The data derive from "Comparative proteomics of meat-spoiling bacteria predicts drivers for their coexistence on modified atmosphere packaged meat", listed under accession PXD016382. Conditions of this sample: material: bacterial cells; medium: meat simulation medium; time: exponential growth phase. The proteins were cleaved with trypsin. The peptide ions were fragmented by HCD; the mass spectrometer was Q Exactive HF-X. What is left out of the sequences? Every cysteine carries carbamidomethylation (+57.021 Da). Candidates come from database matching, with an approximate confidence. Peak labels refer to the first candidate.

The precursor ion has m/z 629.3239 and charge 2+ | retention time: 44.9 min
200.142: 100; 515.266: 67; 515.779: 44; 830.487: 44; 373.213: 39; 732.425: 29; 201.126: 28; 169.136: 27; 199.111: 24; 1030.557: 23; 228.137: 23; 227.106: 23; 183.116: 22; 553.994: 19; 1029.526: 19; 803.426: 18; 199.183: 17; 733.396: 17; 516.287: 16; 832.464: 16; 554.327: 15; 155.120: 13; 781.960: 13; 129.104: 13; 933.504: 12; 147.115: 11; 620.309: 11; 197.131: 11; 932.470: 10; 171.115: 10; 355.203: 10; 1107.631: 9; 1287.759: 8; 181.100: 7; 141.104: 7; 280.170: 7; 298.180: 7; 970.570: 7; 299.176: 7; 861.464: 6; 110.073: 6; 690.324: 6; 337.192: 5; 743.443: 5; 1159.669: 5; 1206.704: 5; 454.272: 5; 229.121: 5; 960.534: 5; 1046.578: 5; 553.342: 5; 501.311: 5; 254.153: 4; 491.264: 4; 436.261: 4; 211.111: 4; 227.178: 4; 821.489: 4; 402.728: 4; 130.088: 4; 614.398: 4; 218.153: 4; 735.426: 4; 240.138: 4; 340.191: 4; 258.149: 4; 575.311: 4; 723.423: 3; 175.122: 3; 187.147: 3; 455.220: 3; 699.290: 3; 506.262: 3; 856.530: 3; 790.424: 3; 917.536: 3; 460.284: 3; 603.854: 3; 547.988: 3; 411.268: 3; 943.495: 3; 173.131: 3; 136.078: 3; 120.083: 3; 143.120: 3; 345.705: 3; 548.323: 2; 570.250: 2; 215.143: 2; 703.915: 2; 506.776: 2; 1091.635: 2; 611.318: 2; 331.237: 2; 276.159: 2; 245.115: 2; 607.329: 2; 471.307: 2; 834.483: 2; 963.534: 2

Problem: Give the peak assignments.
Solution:
mz,ion
147.115,y1+
218.153,y2+
331.237,y3+
460.284,y4+
575.311,y5+
803.426,y7+
932.470,y8+
1029.526,y9+
515.266,y9++
229.121,b2+
455.220,b4+
129.104,y1-H2O+
130.088,y1-NH3+
200.142,y2-H2O+
506.262,y9-H2O++
211.111,b2-H2O+
201.126,a2+
298.180,a3+
340.191,int. PEL
570.250,int. PELDD
699.290,int. PELDDE

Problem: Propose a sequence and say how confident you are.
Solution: {"EVPELDDELAK": "99%"}
Apparently also in the isolation window: NIPVGTVVHNIELKPEK/3 at m/z 629.70, with b2+ 228.137, y2+ 276.159, y3+ 373.213, y4+ 501.311, y5+ 614.398, y6+ 743.443, y7+ 856.530, b9+ 917.536, y8+ 970.570, y9+ 1107.631, y10+ 1206.704